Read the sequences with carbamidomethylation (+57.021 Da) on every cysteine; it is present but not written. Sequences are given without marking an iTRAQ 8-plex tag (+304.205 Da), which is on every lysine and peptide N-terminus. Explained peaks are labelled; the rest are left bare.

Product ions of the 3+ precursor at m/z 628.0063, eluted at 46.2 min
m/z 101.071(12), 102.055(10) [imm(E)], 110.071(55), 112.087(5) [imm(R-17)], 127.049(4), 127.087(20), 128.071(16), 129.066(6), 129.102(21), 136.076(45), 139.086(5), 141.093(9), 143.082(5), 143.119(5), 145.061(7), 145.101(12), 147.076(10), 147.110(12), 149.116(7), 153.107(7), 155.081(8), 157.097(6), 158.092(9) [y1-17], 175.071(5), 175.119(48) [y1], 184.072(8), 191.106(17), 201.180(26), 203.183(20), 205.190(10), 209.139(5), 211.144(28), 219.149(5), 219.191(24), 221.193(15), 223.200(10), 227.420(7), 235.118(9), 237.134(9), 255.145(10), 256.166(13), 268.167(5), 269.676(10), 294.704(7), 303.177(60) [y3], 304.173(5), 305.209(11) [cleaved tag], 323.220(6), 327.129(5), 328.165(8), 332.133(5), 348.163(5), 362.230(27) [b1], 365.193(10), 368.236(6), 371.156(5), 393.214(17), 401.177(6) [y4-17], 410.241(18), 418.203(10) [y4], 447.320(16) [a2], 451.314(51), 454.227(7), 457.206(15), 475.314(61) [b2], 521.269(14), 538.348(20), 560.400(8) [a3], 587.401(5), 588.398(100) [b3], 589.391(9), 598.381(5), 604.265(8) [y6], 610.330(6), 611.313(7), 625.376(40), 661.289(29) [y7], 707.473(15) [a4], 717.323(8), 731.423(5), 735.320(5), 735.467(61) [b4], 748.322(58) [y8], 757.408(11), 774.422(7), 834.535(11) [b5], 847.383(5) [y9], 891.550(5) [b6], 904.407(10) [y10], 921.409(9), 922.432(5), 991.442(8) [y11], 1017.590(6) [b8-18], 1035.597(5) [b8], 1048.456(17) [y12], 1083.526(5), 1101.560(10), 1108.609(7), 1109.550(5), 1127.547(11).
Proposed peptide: GILFVGSGVSGGEDGAR, fairly confident, 90%
Elemental formula: C74[13C]7H132N23[15N]O27
Calculated mass: 1880.9899 Da
Share of listed intensity explained: 41%
Cleavages seen: 14 of 16
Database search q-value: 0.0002
Observed mass: 1880.997 Da
Order taken from the database: G12-E13, G15-A16

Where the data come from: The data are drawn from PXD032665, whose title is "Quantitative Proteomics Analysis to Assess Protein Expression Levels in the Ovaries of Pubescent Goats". The sample was sourced from Capra hircus. The enzyme used for digestion was trypsin. Data acquired on Q Exactive HF.